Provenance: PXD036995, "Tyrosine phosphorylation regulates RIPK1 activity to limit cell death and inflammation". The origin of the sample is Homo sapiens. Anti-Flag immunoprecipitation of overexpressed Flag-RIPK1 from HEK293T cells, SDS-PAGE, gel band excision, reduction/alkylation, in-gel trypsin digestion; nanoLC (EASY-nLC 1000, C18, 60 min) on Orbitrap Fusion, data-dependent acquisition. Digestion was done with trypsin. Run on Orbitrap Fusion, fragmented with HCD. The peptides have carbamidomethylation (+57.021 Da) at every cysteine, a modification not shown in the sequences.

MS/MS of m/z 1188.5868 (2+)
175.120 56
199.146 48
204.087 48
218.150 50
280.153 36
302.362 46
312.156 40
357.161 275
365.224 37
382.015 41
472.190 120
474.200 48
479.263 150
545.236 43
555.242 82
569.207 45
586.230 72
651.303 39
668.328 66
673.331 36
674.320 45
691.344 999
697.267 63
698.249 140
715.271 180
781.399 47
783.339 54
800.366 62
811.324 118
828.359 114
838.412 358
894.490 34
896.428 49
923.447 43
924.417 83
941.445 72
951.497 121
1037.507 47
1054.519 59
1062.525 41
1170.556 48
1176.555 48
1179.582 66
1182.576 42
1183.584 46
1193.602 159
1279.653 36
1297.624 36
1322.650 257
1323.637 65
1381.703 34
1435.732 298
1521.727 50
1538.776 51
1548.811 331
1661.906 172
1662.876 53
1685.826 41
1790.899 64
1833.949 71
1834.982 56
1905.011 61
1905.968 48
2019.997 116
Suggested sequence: CPVDNEILLENQLFPDNFAK - 0.99
Calculated monoisotopic mass: 2375.1467 Da | Precursor mass error: +5.2 ppm | Backbone bonds with an ion: 15 of 19 | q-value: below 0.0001 | From protein: TNF receptor-associated factor 6 (TRAF6, Q9Y4K3) | Residues: 105-124 | Observed mass: 2375.159 Da
Peaks accounted for:
175.120 56 ?
199.146 48 ?
204.087 48 ?
218.150 50 y2
280.153 36 ?
302.362 46 ?
312.156 40 internal PVD
357.161 275 b3
365.224 37 y3
382.015 41 ?
472.190 120 b4
474.200 48 internal FPDN
479.263 150 y4
545.236 43 internal PDNFA
555.242 82 internal PVDNE
569.207 45 b5-NH3
586.230 72 b5
651.303 39 ?
668.328 66 internal PVDNEI
673.331 36 y6-H2O
674.320 45 y6-NH3
691.344 999 y6
697.267 63 b6-H2O
698.249 140 b6-NH3
715.271 180 b6
781.399 47 ?
783.339 54 ?
800.366 62 a7
811.324 118 b7-NH3
828.359 114 b7
838.412 358 y7
894.490 34 ?
896.428 49 ?
923.447 43 b8-H2O
924.417 83 b8-NH3
941.445 72 b8
951.497 121 y8
1037.507 47 b9-NH3
1054.519 59 b9
1062.525 41 y9-NH3
1170.556 48 ?
1176.555 48 y10-NH3
1179.582 66 precursor-H2O 2+
1182.576 42 ?
1183.584 46 b10
1193.602 159 y10
1279.653 36 ?
1297.624 36 b11
1322.650 257 y11
1323.637 65 ?
1381.703 34 ?
1435.732 298 y12
1521.727 50 b13-NH3
1538.776 51 b13
1548.811 331 y13
1661.906 172 y14
1662.876 53 ?
1685.826 41 b14
1790.899 64 ?
1833.949 71 ?
1834.982 56 ?
1905.011 61 y16
1905.968 48 ?
2019.997 116 y17